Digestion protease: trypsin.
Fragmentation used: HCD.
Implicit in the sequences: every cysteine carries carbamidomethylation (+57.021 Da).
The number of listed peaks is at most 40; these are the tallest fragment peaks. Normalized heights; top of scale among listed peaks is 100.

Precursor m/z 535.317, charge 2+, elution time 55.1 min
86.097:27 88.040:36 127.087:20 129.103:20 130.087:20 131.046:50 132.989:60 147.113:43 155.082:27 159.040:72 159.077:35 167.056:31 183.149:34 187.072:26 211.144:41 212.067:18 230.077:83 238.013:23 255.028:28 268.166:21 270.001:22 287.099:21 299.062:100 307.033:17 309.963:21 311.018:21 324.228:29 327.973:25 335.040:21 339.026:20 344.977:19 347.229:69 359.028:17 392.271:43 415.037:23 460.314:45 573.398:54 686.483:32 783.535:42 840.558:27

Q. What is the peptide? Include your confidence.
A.
1. [Carbamyl]-DAGPLLISLK | 0.99

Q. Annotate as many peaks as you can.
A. 86.097: Imm-L/I | 88.040: Imm-D | 127.087: int. GP-CO | 129.103: y1-H2O | 130.087: y1-NH3 | 131.046: a1 | 147.113: y1 | 155.082: int. GP | 159.040: b1 | 183.149: int. PL-CO | 211.144: int. PL | 212.067: b2-H2O | 230.077: b2 | 268.166: int. GPL | 287.099: b3 | 324.228: int. PLL | 347.229: y3 | 392.271: y7++ | 460.314: y4 | 573.398: y5 | 686.483: y6 | 783.535: y7 | 840.558: y8

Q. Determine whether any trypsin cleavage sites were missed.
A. No site was missed.